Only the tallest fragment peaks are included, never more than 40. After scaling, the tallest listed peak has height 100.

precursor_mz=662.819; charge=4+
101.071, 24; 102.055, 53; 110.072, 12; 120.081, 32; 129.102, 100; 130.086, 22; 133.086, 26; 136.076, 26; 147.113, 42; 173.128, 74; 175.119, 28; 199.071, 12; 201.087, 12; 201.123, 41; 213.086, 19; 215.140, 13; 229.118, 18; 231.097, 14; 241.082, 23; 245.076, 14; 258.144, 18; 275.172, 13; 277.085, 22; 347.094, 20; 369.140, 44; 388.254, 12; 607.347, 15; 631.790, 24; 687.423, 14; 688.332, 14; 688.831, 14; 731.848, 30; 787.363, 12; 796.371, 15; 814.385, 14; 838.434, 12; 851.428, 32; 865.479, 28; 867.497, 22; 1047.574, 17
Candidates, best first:
1) EEQLKIDEAESLNDEELEEKEK as its M+1 isotope (prob. 0.60)
Precursor neutral mass: 2647.247 Da (M+1 peak)
Matched peaks:
ion	m/z
y1	147.11
y10^2+	631.79
y11^2+	688.33
y12^2+	731.85
y13^2+	796.37
y1-H2O	129.10
y1-NH3	130.09
y2-H2O	258.14
y13-H2O^2+	787.36
b2-H2O	241.08
b3-H2O	369.14
b7-H2O	838.43
a1	102.06
a2	231.10
immonium Q	101.07
y11^2+ 13C	688.83

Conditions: Sample origin: Homo sapiens. Sample conditions: strain: primary erythroid progenitor (CFU-E) cells; material: whole cell lysate; clinical group: healthy donor; treatment: unstimulated, growth factor deprived; method: label-free LC-MS/MS, Q Exactive. Proteins were subjected to digestion with trypsin. Spectra were acquired by HCD fragmentation.